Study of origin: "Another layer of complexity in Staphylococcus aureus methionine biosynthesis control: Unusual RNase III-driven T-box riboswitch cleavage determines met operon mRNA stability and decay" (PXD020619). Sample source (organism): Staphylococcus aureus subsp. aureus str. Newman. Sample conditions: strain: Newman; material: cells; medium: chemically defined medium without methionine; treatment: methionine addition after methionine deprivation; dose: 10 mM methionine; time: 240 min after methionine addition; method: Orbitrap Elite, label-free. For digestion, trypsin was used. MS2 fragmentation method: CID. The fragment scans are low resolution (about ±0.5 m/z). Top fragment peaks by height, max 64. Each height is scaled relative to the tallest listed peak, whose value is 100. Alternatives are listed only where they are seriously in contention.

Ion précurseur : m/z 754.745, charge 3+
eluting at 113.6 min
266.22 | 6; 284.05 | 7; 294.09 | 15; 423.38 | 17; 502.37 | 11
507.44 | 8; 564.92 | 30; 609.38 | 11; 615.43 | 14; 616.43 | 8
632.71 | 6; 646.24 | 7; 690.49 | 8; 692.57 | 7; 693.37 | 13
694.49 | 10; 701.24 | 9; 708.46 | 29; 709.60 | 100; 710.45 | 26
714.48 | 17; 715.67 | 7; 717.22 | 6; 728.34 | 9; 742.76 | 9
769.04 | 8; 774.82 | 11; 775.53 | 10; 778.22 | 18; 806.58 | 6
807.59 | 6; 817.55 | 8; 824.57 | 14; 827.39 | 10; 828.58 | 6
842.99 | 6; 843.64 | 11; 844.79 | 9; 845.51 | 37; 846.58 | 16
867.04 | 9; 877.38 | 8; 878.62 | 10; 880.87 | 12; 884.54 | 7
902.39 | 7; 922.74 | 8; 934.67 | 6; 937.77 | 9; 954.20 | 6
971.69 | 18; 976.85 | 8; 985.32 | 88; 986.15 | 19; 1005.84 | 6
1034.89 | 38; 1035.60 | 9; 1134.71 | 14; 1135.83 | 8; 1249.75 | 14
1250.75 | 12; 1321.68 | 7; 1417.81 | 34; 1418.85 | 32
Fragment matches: 502.37 is y4, 615.43 is y5 +L, 714.48 is y6 +V, 843.64 is y7 +E, 971.69 is y8 +Q, 1134.71 is y9 +Y, 1249.75 is y10 +D, 1417.81 is y12 +PA, 709.60 is y12^2, 778.22 is y13^2 +H, 934.67 is y16^2 +TIV, 985.32 is y17^2 +T, 1034.89 is y18^2 +V, 294.09 is b2 +H(cam)V, 609.38 is b5 +TTI, 708.46 is b6 +V, 845.51 is b7 +H, 423.38 is b7^2, 507.44 is b9^2 +PA, 564.92 is b10^2 +D, 646.24 is b11^2 +Y, 774.82 is b13^2 +QE, 824.57 is b14^2 +V, 880.87 is b15^2 +L, 769.04 is y13-18^2, 690.49 is b6-18, 922.74 is b16-18^2, 1035.60 is b18-18^2, 266.22 is a2, 817.55 is a7, 827.39 is y14^2 or b7-18, 715.67 is y6 M+1, 846.58 is b7 M+1, 1135.83 is y9 M+1, 1250.75 is y10 M+1, 1418.85 is y12 M+1
Possible peptides:
  H(cam)VTTIVHPADYQEVLTLLR (prob. 60%)
  (cam)-HVTTIVHPADYQEVLTLLR (prob. 30%)
  something unlisted (prob. 10%)